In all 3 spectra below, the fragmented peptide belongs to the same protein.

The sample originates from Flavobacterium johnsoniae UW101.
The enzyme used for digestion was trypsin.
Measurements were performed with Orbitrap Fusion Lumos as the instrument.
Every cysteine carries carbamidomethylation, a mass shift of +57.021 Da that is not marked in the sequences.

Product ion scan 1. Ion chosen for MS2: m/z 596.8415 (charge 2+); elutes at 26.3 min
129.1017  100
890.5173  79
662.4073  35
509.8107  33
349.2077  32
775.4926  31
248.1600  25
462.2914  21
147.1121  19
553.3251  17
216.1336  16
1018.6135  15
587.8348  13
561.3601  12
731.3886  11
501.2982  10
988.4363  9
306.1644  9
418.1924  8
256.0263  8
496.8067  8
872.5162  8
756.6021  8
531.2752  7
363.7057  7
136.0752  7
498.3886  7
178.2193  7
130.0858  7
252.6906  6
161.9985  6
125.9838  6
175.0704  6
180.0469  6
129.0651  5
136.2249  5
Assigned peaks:
- 147.1121: y1 +K
- 248.1600: y2 +T
- 349.2077: y3 +T
- 462.2914: y4 +L
- 561.3601: y5 +V
- 662.4073: y6 +T
- 775.4926: y7 +L
- 890.5173: y8 +D
- 1018.6135: y9 +K
- 509.8107: y9++
- 553.3251: y10++ +S
- 175.0704: b2 +SS
- 418.1924: b4 +KD
- 531.2752: b5 +L
- 731.3886: b7 +TV
- 129.1017: y1-H2O
- 130.0858: y1-NH3
- 501.2982: y9-NH3++
- 587.8348: prec-H2O++
- 216.1336: SK internal
Best hit: SSKDLTVLTTK [0.99]

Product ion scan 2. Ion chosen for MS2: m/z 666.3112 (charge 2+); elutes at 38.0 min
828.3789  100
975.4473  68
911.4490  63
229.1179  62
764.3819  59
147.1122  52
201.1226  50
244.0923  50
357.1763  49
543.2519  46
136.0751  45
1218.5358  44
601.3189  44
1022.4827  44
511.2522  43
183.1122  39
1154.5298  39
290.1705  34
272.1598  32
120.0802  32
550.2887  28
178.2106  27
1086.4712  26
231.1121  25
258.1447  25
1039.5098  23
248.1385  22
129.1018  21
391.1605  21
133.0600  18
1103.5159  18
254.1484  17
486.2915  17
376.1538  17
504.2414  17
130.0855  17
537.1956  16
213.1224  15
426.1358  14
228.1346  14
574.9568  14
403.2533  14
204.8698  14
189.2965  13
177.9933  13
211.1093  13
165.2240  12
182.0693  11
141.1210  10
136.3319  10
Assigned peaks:
- 147.1122: y1 +K
- 290.1705: y2 +E[+14.0157]
- 403.2533: y3 +I
- 550.2887: y4 +M[+15.9949]
- 828.3789: y6 +YD
- 975.4473: y7 +F
- 1103.5159: y8 +Q
- 1218.5358: y9 +D
- 229.1179: b2 +ID
- 357.1763: b3 +Q
- 504.2414: b4 +F
- 129.1018: y1-H2O
- 130.0855: y1-NH3
- 272.1598: y2-H2O
- 486.2915: y4-CH4SO
- 601.3189: y5-CH4SO
- 764.3819: y6-CH4SO
- 911.4490: y7-CH4SO
- 1039.5098: y8-CH4SO
- 1086.4712: y8-NH3
- 543.2519: y8-H2O++
- 1154.5298: y9-CH4SO
- 211.1093: b2-H2O
- 201.1226: a2
- 244.0923: DQ internal
- 376.1538: DM[+15.9949]I internal
- 391.1605: DQF internal
- 120.0802: imm. F
- 136.0751: imm. Y
Best hit: IDQFYDM[+15.9949]IE[+14.0157]K [0.90]

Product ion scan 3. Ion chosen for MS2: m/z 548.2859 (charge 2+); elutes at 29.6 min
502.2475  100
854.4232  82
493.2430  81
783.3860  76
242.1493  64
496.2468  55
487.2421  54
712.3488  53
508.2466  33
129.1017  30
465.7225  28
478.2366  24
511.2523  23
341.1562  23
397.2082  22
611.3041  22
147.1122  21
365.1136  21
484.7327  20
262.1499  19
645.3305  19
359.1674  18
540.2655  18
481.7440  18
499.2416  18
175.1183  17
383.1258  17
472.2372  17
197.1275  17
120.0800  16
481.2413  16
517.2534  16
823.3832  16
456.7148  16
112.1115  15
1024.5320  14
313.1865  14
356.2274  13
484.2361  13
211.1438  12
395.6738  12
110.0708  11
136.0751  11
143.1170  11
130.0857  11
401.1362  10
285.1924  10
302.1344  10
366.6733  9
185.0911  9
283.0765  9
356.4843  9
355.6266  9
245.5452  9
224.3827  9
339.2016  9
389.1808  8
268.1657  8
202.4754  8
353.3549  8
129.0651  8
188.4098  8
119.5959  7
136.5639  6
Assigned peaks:
- 147.1122: y1 +K
- 397.2082: y3 +SY
- 540.2655: y4 +E[+14.0157]
- 611.3041: y5 +A
- 712.3488: y6 +T
- 783.3860: y7 +A
- 854.4232: y8 +A
- 1024.5320: y10 +GL
- 129.0651: b2 +AG
- 242.1493: b3 +L
- 313.1865: b4 +A
- 129.1017: y1-H2O
- 130.0857: y1-NH3
- 285.1924: a4
- 302.1344: AE[+14.0157]S internal
- 136.0751: imm. Y
Best hit: AGLAATAE[+14.0157]SYK [0.90]

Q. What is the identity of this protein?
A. OmpA/MotB domain protein (Fjoh_2921, A5FFS2).

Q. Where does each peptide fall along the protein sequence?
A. AGLAATAESYK (52-62), SSKDLTVLTTK (71-81), IDQFYDMIEK (261-270).

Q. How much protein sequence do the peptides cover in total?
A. 32 of 277 residues; coverage 12%.